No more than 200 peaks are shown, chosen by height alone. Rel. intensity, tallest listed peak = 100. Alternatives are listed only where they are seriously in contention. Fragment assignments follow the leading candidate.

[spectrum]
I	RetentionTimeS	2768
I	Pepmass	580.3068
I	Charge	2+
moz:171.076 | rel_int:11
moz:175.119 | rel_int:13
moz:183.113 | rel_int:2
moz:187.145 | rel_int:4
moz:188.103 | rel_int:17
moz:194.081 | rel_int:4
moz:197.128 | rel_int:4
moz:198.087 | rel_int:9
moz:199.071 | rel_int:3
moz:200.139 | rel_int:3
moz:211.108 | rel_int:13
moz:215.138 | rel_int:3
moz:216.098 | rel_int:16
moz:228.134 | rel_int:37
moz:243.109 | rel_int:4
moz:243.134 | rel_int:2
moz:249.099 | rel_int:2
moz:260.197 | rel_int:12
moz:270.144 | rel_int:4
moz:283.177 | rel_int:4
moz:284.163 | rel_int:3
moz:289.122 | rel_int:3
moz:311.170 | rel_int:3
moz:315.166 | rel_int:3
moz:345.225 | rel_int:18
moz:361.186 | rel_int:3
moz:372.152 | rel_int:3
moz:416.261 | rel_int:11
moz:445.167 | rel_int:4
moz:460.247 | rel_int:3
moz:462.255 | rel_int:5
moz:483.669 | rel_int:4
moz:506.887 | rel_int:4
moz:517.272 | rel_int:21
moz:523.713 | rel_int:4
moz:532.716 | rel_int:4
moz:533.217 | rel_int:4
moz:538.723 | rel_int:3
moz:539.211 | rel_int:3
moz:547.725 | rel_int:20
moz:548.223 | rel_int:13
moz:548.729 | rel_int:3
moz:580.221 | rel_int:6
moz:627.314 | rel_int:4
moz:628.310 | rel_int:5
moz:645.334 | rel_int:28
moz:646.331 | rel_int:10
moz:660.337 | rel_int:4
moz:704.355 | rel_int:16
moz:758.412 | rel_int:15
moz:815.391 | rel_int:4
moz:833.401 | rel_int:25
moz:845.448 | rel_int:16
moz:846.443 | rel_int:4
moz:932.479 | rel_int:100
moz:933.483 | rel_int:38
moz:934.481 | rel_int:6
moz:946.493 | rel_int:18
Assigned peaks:
175.119	y1 +R
345.225	y3 +AV
460.247	y4 +D
517.272	y5 +G
645.334	y6 +Q
758.412	y7 +I
845.448	y8 +S
932.479	y9 +S
228.134	b2 +VQ
315.166	b3 +S
815.391	b8
627.314	y6-H2O
628.310	y6-NH3
211.108	b2-NH3
200.139	a2
188.103	int QS-CO
198.087	int QS-H2O
216.098	int QS
372.152	int QGDA
646.331	y6 isotope
933.483	y9 isotope
934.481	y9 2nd isotope
Assignment: VQSSIQGDAVR [very strong, 99%]
Formula: C47H82N16O18
Error: -0.2 ppm
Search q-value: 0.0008
Neutral mass: 1158.599 Da

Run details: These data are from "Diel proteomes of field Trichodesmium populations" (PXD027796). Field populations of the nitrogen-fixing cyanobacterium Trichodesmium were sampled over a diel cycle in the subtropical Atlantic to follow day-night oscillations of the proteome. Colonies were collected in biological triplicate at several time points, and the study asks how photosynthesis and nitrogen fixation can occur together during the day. Sample details: organism: Trichodesmium; material: colonies of mixed morphology; setting: open ocean surface, subtropical Atlantic; extract: SDS protein extract, tryptic digest. The peptides result from digestion with trypsin. Recorded on Q Exactive HF.